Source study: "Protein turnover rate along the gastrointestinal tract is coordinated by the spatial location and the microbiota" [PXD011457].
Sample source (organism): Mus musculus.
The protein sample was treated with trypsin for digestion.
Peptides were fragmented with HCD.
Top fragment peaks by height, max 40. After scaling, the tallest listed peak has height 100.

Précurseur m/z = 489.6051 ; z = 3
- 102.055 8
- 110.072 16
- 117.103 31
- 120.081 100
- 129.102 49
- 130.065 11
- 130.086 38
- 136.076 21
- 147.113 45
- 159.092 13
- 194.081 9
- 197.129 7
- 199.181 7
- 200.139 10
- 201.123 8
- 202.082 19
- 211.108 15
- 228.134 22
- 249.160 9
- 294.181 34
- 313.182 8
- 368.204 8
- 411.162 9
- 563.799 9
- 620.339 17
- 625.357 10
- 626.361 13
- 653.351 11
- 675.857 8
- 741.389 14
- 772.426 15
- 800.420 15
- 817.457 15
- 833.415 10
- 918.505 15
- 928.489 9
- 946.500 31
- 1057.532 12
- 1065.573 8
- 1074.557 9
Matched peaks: 102.055 (immonium E), 120.081 (immonium F), 129.102 (y1-H2O), 130.086 (y1-NH3), 147.113 (y1), 200.139 (a2), 211.108 (b2-NH3), 228.134 (b2), 294.181 (y2), 563.799 (y9^2+), 620.339 (y10^2+), 675.857 (y11-NH3^2+)
Top candidate: VQLLTRGFEEFK
Match confidence: 90%
Not ruled out: none
PTMs: none; Intensity explained: 49%; Backbone bonds with an ion: 4 of 11; Species: Mus musculus
Looks chimeric with: GGPRVWFVSNIDGTHIAK/4 at m/z 489.26, with 368.204 (b4), 626.361 (y6), 653.351 (b6), 741.389 (y7), 800.420 (b7)